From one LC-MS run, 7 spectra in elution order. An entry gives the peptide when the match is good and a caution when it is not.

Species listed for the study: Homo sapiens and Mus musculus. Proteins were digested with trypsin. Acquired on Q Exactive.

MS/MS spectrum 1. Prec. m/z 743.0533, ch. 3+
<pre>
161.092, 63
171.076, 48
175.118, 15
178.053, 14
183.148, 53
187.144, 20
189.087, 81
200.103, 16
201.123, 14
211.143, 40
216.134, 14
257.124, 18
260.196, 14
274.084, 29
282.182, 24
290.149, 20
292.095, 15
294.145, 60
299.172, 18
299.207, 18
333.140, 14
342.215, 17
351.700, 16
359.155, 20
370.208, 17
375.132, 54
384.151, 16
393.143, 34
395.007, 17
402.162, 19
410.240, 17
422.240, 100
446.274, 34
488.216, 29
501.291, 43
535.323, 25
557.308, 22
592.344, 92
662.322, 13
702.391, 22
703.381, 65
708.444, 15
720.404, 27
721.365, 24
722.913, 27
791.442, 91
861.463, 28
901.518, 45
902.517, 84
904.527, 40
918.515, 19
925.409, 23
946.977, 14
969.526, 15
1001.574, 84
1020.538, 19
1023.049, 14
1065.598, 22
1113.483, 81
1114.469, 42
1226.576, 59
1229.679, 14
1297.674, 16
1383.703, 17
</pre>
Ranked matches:
1) STCTINYSKDLPLAQGIKFQ, probability 0.99
Chemical formula: C99H159N25O31S
Measured neutral mass: 2226.138 Da
Peak identities:
<pre>
161.092, 63 "a_2"
171.076, 48 "b_2-H2O"
175.118, 15 "?"
178.053, 14 "?"
183.148, 53 "internal LP-CO"
187.144, 20 "?"
189.087, 81 "b_2"
200.103, 16 "internal AQ"
201.123, 14 "?"
211.143, 40 "internal LP"
216.134, 14 "internal SK"
257.124, 18 "internal AQG"
260.196, 14 "?"
274.084, 29 "b_3-H2O"
282.182, 24 "internal PLA"
290.149, 20 "?"
292.095, 15 "b_3"
294.145, 60 "y_2"
299.172, 18 "internal QGI"
299.207, 18 "internal GIK"
333.140, 14 "?"
342.215, 17 "?"
351.700, 16 "?"
359.155, 20 "?"
370.208, 17 "internal LAQG"
375.132, 54 "b_4-H2O"
384.151, 16 "?"
393.143, 34 "b_4"
395.007, 17 "?"
402.162, 19 "?"
410.240, 17 "internal PLAQ"
422.240, 100 "y_3"
446.274, 34 "internal GIKF"
488.216, 29 "b_5-H2O"
501.291, 43 "y_9++"
535.323, 25 "y_4"
557.308, 22 "?"
592.344, 92 "y_5"
662.322, 13 "b_12++"
702.391, 22 "?"
703.381, 65 "y_6-NH3"
708.444, 15 "?"
720.404, 27 "y_6"
721.365, 24 "?"
722.913, 27 "y_13++"
791.442, 91 "y_7"
861.463, 28 "y_15++"
901.518, 45 "?"
902.517, 84 "?"
904.527, 40 "y_8"
918.515, 19 "?"
925.409, 23 "?"
946.977, 14 "?"
969.526, 15 "?"
1001.574, 84 "y_9"
1020.538, 19 "?"
1023.049, 14 "?"
1065.598, 22 "?"
1113.483, 81 "b_10"
1114.469, 42 "?"
1226.576, 59 "b_11"
1229.679, 14 "y_11"
1297.674, 16 "?"
1383.703, 17 "?"
</pre>

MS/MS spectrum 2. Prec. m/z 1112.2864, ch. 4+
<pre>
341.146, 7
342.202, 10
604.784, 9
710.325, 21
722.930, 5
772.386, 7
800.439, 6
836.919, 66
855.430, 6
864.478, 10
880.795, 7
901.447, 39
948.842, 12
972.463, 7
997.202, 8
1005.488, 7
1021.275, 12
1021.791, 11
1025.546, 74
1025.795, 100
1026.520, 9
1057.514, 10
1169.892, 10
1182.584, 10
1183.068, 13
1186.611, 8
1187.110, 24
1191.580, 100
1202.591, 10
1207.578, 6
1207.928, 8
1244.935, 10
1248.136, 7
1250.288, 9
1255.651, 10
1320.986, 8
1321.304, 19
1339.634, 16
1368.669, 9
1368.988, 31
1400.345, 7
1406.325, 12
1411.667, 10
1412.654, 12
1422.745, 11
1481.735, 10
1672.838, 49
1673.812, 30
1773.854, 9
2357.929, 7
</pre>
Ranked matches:
1) VIESGPDQLNDN[Deamidated]EYTKFIPPNYHTPPYLTAEPEVTYHR, probability 0.35
2) VIESGPDQLN[Deamidated]DNEYTKFIPPNYHTPPYLTAEPEVTYHR, probability 0.35
3) VIESGPDQLNDNEYTKFIPPNYHTPPYLTAEPEVTYHR selected as M+1, probability 0.10
4) VIESGPDQ[Deamidated]LNDNEYTKFIPPNYHTPPYLTAEPEVTYHR, probability 0.10
Measured neutral mass: 4445.116 Da
Peak identities (best match):
<pre>
341.146, 7 "internal PDQ"
342.202, 10 "b_3"
604.784, 9 "?"
710.325, 21 "internal PPNYHT"
722.930, 5 "?"
772.386, 7 "?"
800.439, 6 "?"
836.919, 66 "y_14++"
855.430, 6 "?"
864.478, 10 "?"
880.795, 7 "?"
901.447, 39 "y_7"
948.842, 12 "?"
972.463, 7 "?"
997.202, 8 "?"
1005.488, 7 "?"
1021.275, 12 "?"
1021.791, 11 "?"
1025.546, 74 "?"
1025.795, 100 "?"
1026.520, 9 "?"
1057.514, 10 "?"
1169.892, 10 "y_29+++"
1182.584, 10 "b_31+++"
1183.068, 13 "y_20-NH3++"
1186.611, 8 "?"
1187.110, 24 "?"
1191.580, 100 "y_20++"
1202.591, 10 "y_10"
1207.578, 6 "y_30+++"
1207.928, 8 "?"
1244.935, 10 "?"
1248.136, 7 "y_21++"
1250.288, 9 "y_31+++"
1255.651, 10 "?"
1320.986, 8 "y_33+++"
1321.304, 19 "?"
1339.634, 16 "?"
1368.669, 9 "?"
1368.988, 31 "y_35+++"
1400.345, 7 "?"
1406.325, 12 "?"
1411.667, 10 "?"
1412.654, 12 "?"
1422.745, 11 "?"
1481.735, 10 "?"
1672.838, 49 "y_14"
1673.812, 30 "?"
1773.854, 9 "y_15"
2357.929, 7 "?"
</pre>

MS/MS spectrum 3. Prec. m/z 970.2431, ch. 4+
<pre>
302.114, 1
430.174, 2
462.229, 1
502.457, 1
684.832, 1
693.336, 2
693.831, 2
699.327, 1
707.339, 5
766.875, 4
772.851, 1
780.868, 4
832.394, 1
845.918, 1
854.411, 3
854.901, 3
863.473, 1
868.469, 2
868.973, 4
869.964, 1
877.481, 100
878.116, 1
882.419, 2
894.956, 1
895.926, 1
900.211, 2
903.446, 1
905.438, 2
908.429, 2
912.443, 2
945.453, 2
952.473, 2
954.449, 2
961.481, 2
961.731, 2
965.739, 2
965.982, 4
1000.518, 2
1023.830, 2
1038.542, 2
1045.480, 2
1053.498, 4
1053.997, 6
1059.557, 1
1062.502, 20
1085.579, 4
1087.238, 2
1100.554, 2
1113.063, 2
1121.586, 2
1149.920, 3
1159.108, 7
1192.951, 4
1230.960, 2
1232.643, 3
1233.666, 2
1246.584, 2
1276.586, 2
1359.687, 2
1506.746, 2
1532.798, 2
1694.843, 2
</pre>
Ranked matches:
1) WDQSTFIGRANHFFTVTDPRNILLTNEQLESAR selected as M+1, probability 0.90
Chemical formula: C172H262N50O53
Measured neutral mass: 3876.943 Da (M+1 peak)
Peak identities:
<pre>
302.114, 1 "b_2"
430.174, 2 "b_3"
462.229, 1 "y_4"
502.457, 1 "?"
684.832, 1 "?"
693.336, 2 "?"
693.831, 2 "?"
699.327, 1 "?"
707.339, 5 "b_12++"
766.875, 4 "?"
772.851, 1 "?"
780.868, 4 "b_13++"
832.394, 1 "?"
845.918, 1 "?"
854.411, 3 "b_14++"
854.901, 3 "?"
863.473, 1 "?"
868.469, 2 "y_15-H2O++"
868.973, 4 "y_15-NH3++"
869.964, 1 "?"
877.481, 100 "y_15++"
878.116, 1 "?"
882.419, 2 "?"
894.956, 1 "?"
895.926, 1 "b_15-H2O++"
900.211, 2 "?"
903.446, 1 "?"
905.438, 2 "?"
908.429, 2 "?"
912.443, 2 "?"
945.453, 2 "b_16-H2O++"
952.473, 2 "?"
954.449, 2 "b_16++"
961.481, 2 "?"
961.731, 2 "?"
965.739, 2 "precursor-NH3++++"
965.982, 4 "precursor-NH3++++ isotope"
1000.518, 2 "y_26+++"
1023.830, 2 "?"
1038.542, 2 "?"
1045.480, 2 "?"
1053.498, 4 "b_18-H2O++"
1053.997, 6 "b_18-NH3++"
1059.557, 1 "?"
1062.502, 20 "b_18++"
1085.579, 4 "y_19++"
1087.238, 2 "y_28+++"
1100.554, 2 "?"
1113.063, 2 "?"
1121.586, 2 "?"
1149.920, 3 "y_30+++"
1159.108, 7 "y_20++"
1192.951, 4 "?"
1230.960, 2 "y_32+++"
1232.643, 3 "y_21++"
1233.666, 2 "?"
1246.584, 2 "?"
1276.586, 2 "b_11"
1359.687, 2 "?"
1506.746, 2 "?"
1532.798, 2 "?"
1694.843, 2 "?"
</pre>

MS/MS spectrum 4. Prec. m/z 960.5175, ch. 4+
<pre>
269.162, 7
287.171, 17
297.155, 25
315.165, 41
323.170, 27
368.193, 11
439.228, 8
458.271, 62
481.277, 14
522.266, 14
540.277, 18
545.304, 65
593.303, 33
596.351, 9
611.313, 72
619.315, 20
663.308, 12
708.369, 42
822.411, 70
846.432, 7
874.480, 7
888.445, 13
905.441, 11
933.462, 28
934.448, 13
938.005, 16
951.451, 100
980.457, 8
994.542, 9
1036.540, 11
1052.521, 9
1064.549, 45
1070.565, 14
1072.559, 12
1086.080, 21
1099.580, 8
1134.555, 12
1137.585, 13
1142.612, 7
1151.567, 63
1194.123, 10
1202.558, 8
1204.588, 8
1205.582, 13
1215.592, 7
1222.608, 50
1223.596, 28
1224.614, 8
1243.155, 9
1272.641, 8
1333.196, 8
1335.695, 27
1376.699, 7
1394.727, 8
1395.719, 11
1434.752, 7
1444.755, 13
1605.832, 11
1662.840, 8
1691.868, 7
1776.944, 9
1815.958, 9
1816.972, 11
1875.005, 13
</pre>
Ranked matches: not identified
Measured neutral mass: 3838.041 Da

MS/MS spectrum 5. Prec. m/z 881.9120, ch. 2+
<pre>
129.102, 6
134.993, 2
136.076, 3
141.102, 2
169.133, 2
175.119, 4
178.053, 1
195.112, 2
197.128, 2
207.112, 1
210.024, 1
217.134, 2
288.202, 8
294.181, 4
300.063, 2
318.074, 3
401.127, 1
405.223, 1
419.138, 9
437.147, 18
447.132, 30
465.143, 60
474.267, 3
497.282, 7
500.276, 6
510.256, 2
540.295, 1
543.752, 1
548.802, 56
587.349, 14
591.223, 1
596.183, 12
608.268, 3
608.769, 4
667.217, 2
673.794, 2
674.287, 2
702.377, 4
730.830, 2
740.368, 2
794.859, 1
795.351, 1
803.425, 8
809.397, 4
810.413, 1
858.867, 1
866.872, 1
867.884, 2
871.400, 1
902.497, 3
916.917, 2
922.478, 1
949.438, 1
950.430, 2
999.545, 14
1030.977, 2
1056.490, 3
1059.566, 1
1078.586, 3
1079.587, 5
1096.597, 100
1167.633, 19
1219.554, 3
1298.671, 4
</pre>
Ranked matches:
1) C[Pyro-carbamidomethyl]SSFMAPPVTDLGELR, probability 0.85
Measured neutral mass: 1761.809 Da
Peak identities:
<pre>
129.102, 6 "?"
134.993, 2 "?"
136.076, 3 "?"
141.102, 2 "?"
169.133, 2 "internal PV-CO"
175.119, 4 "y_1"
178.053, 1 "?"
195.112, 2 "internal PP"
197.128, 2 "internal PV"
207.112, 1 "?"
210.024, 1 "?"
217.134, 2 "?"
288.202, 8 "y_2"
294.181, 4 "internal PPV"
300.063, 2 "b_3-H2O"
318.074, 3 "b_3"
401.127, 1 "?"
405.223, 1 "?"
419.138, 9 "?"
437.147, 18 "a_4"
447.132, 30 "b_4-H2O"
465.143, 60 "b_4"
474.267, 3 "y_4"
497.282, 7 "?"
500.276, 6 "y_9++"
510.256, 2 "internal PPVTD"
540.295, 1 "?"
543.752, 1 "?"
548.802, 56 "y_10++"
587.349, 14 "y_5"
591.223, 1 "?"
596.183, 12 "b_5"
608.268, 3 "?"
608.769, 4 "?"
667.217, 2 "b_6"
673.794, 2 "?"
674.287, 2 "?"
702.377, 4 "y_6"
730.830, 2 "?"
740.368, 2 "?"
794.859, 1 "?"
795.351, 1 "?"
803.425, 8 "y_7"
809.397, 4 "?"
810.413, 1 "y_15++"
858.867, 1 "?"
866.872, 1 "?"
867.884, 2 "?"
871.400, 1 "?"
902.497, 3 "y_8"
916.917, 2 "?"
922.478, 1 "?"
949.438, 1 "?"
950.430, 2 "?"
999.545, 14 "y_9"
1030.977, 2 "?"
1056.490, 3 "?"
1059.566, 1 "?"
1078.586, 3 "y_10-H2O"
1079.587, 5 "?"
1096.597, 100 "y_10"
1167.633, 19 "y_11"
1219.554, 3 "?"
1298.671, 4 "y_12"
</pre>

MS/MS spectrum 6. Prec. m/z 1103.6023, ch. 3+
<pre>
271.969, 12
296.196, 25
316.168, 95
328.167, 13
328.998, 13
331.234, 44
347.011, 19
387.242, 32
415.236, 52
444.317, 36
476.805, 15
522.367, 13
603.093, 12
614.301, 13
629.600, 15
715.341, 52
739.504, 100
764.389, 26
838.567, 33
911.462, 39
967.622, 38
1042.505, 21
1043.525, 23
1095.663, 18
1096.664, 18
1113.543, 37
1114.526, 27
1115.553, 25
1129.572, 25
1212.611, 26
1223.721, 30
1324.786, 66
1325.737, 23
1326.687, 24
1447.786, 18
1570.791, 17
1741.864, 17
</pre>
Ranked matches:
1) MALVPGKDCLTPVMAVNMLTQQEVPVVILAK, probability 0.90
Chemical formula: C147H254N36O41S4
Measured neutral mass: 3307.785 Da
Peak identities:
<pre>
271.969, 12 "?"
296.196, 25 "internal VPV"
316.168, 95 "b_3"
328.167, 13 "internal PVM"
328.998, 13 "?"
331.234, 44 "y_3"
347.011, 19 "?"
387.242, 32 "a_4"
415.236, 52 "b_4"
444.317, 36 "y_4"
476.805, 15 "?"
522.367, 13 "internal PVVIL"
603.093, 12 "?"
614.301, 13 "?"
629.600, 15 "?"
715.341, 52 "?"
739.504, 100 "y_7"
764.389, 26 "b_15++"
838.567, 33 "y_8"
911.462, 39 "?"
967.622, 38 "y_9"
1042.505, 21 "?"
1043.525, 23 "b_20++"
1095.663, 18 "y_10"
1096.664, 18 "y_10 isotope"
1113.543, 37 "?"
1114.526, 27 "?"
1115.553, 25 "?"
1129.572, 25 "b_11"
1212.611, 26 "?"
1223.721, 30 "y_11"
1324.786, 66 "y_12"
1325.737, 23 "?"
1326.687, 24 "?"
1447.786, 18 "y_27++"
1570.791, 17 "?"
1741.864, 17 "?"
</pre>

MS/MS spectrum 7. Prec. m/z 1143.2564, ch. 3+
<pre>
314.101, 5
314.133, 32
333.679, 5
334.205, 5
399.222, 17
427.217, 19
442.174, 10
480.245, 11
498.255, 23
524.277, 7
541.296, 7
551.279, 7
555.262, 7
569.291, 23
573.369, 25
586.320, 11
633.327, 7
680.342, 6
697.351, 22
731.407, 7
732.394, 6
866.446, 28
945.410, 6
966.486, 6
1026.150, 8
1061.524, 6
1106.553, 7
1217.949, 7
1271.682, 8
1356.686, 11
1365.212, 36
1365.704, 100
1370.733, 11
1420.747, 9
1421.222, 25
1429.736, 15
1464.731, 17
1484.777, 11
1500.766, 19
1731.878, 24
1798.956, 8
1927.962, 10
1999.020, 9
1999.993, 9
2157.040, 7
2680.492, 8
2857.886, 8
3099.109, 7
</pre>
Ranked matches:
1) SPELAAQPSTYLAVAEELADVSGKYFDGLKQK selected as M+2, probability 0.60
Measured neutral mass: 3426.747 Da (M+2 peak)
Peak identities:
<pre>
314.101, 5 "?"
314.133, 32 "b_3"
333.679, 5 "?"
334.205, 5 "?"
399.222, 17 "a_4"
427.217, 19 "b_4"
442.174, 10 "?"
480.245, 11 "b_5-H2O"
498.255, 23 "b_5"
524.277, 7 "?"
541.296, 7 "a_6"
551.279, 7 "b_6-H2O"
555.262, 7 "?"
569.291, 23 "b_6"
573.369, 25 "y_5"
586.320, 11 "?"
633.327, 7 "internal PSTYLA"
680.342, 6 "?"
697.351, 22 "b_7"
731.407, 7 "?"
732.394, 6 "?"
866.446, 28 "?"
945.410, 6 "?"
966.486, 6 "?"
1026.150, 8 "?"
1061.524, 6 "?"
1106.553, 7 "?"
1217.949, 7 "?"
1271.682, 8 "?"
1356.686, 11 "y_25-NH3++"
1365.212, 36 "y_25++"
1365.704, 100 "y_25++ isotope"
1370.733, 11 "?"
1420.747, 9 "?"
1421.222, 25 "?"
1429.736, 15 "?"
1464.731, 17 "y_27++"
1484.777, 11 "y_13"
1500.766, 19 "?"
1731.878, 24 "?"
1798.956, 8 "?"
1927.962, 10 "?"
1999.020, 9 "?"
1999.993, 9 "?"
2157.040, 7 "?"
2680.492, 8 "?"
2857.886, 8 "?"
3099.109, 7 "?"
</pre>